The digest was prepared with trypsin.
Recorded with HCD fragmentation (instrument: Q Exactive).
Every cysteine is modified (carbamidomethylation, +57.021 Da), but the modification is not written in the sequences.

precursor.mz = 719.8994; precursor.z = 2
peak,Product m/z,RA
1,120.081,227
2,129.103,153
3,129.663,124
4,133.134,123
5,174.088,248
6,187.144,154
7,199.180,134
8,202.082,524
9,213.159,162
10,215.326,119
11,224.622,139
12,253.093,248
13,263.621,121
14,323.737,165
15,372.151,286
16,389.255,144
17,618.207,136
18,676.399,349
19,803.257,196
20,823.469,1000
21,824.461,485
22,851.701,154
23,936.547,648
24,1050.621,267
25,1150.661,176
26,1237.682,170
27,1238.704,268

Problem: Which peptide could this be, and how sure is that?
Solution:
1. NSSTLLFSSLITR [99%]

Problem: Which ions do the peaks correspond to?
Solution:
* 823.469 = y_7
* 936.547 = y_8
* 202.082 = b_2
* 676.399 = y_6
* 372.151 = b_4-H2O
* 174.088 = a_2
* 120.081 = immonium F
* 1150.661 = y_10
* 389.255 = y_3

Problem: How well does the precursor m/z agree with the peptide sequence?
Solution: The calculated value is m/z 719.8986, and the resulting error is +1.0 ppm.

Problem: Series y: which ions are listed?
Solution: y3, y6, y7, y8 and y10.

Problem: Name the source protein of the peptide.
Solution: tRNA (32-2'-O)-methyltransferase regulator THADA (Thada, A8C756), residues 1242 to 1254.

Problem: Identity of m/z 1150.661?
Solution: The peak at m/z 1150.661 is assigned to y_10, which represents the last 10 residues (TLLFSSLITR), charge 1+.